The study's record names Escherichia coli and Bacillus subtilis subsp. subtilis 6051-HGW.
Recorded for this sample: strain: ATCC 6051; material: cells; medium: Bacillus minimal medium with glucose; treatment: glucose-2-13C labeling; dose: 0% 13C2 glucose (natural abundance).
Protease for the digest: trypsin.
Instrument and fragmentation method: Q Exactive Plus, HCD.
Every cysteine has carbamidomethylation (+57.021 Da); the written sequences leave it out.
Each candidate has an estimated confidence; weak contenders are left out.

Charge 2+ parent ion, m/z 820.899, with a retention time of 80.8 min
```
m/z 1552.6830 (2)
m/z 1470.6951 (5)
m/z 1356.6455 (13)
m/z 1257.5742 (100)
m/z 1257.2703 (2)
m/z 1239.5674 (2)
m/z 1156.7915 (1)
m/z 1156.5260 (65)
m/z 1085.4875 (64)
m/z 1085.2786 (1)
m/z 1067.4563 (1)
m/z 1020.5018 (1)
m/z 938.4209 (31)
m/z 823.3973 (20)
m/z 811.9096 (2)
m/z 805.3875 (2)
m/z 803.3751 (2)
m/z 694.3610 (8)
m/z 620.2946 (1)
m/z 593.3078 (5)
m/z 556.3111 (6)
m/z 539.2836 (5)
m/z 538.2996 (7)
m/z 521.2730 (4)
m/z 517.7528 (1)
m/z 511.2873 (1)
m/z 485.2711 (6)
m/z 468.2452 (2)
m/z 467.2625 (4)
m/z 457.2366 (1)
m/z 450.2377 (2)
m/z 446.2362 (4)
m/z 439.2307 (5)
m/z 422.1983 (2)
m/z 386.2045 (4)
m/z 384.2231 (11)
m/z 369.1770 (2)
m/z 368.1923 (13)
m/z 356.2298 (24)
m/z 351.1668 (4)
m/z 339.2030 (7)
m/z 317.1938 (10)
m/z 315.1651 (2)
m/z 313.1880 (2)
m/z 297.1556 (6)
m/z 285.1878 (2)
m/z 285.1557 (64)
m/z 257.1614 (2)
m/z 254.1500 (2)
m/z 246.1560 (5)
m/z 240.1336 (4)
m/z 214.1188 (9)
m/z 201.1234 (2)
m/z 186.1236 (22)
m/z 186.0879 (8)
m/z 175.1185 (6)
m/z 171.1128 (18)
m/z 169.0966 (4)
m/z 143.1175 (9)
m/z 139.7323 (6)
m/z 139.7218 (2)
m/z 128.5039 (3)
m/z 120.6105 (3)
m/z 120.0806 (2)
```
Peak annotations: 175.1185 = y1 +R, 246.1560 = y2 +A, 317.1938 = y3 +A, 446.2362 = y4 +E, 593.3078 = y5 +F, 694.3610 = y6 +T, 823.3973 = y7 +E, 938.4209 = y8 +D, 1085.4875 = y9 +F, 1156.5260 = y10 +A, 1257.5742 = y11 +T, 1356.6455 = y12 +V, 1470.6951 = y13 +N, 171.1128 = b2 +VA, 285.1557 = b3 +N, 384.2231 = b4 +V, 485.2711 = b5 +T, 556.3111 = b6 +A, 805.3875 = y7-H2O, 1239.5674 = y11-H2O, 467.2625 = b5-H2O, 468.2452 = b5-NH3, 538.2996 = b6-H2O, 539.2836 = b6-NH3, 143.1175 = a2, 257.1614 = a3, 356.2298 = a4, 186.0879 = int AN, 186.1236 = int NV-CO, 201.1234 = int VT, 214.1188 = int NV, 297.1556 = int NVT-H2O, 315.1651 = int NVT, 386.2045 = int ANVT, 120.0806 = immonium F
Peptide candidates:
- VANVTAFDETFEAAR 99%
PTMs: none
Molecular formula: C72H109N19O25
Calculated mass: 1639.7842 Da
Share of listed intensity explained: 87%
Backbone bonds with an ion: 13 of 14
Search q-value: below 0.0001
Organism: Bacillus subtilis
Observed mass: 1639.783 Da